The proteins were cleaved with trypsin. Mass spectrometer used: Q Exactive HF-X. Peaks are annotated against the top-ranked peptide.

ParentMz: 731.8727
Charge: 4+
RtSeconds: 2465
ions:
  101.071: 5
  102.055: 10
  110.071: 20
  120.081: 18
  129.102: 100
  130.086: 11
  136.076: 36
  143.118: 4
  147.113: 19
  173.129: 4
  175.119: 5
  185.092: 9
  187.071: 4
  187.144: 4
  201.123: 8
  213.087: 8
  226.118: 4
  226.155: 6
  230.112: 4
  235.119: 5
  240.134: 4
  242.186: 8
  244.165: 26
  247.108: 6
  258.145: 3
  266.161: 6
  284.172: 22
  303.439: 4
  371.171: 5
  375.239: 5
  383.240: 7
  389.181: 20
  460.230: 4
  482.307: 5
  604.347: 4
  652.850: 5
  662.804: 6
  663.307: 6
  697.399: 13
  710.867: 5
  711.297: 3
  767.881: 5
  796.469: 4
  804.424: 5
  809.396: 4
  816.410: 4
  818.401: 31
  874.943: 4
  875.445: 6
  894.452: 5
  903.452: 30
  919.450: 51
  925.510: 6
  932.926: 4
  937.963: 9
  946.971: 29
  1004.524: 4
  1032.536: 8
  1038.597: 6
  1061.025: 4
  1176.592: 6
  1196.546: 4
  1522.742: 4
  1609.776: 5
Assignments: {"y1 +K": 147.113, "y2 +H": 284.172, "y3 +V": 383.240, "y4 +V": 482.307, "y6 +SQ": 697.399, "y7 +V": 796.469, "y7 3+": 266.161, "y8 +E": 925.510, "y9 +L": 1038.597, "y11 2+ +HE": 652.850, "y13 2+ +DD": 767.881, "y14 2+ +T": 818.401, "y15 2+ +I": 874.943, "y16 2+ +G": 903.452, "y17 2+ +S": 946.971, "y19 2+ +DL": 1061.025, "b3 +KVF": 375.239, "b5 +TQ": 604.347, "b7 +EA": 804.424, "b8 +D": 919.450, "b8 2+": 460.230, "b9 +L": 1032.536, "b11 +SG": 1176.592, "y1-H2O": 129.102, "y1-NH3": 130.086, "y14-H2O 2+": 809.396, "y16-H2O 2+": 894.452, "y17-H2O 2+": 937.963, "internal-LS-CO": 173.129, "internal-AD": 187.071, "internal-LS": 201.123, "internal-TQ": 230.112, "internal-LSG-H2O": 240.134, "internal-LSG": 258.145, "immonium Q": 101.071, "immonium E": 102.055, "immonium H": 110.071, "immonium F": 120.081, "y15 2+ M+1": 875.445}
Sequences that fit:
1. KVFTQEADLSGITDDHELEVSQVVHK: very high
Modified residues: none | Calculated mass: 2923.4563 Da | Mass error: +1.8 ppm | Matched intensity: 72% | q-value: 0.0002 | Measured neutral mass: 2923.462 Da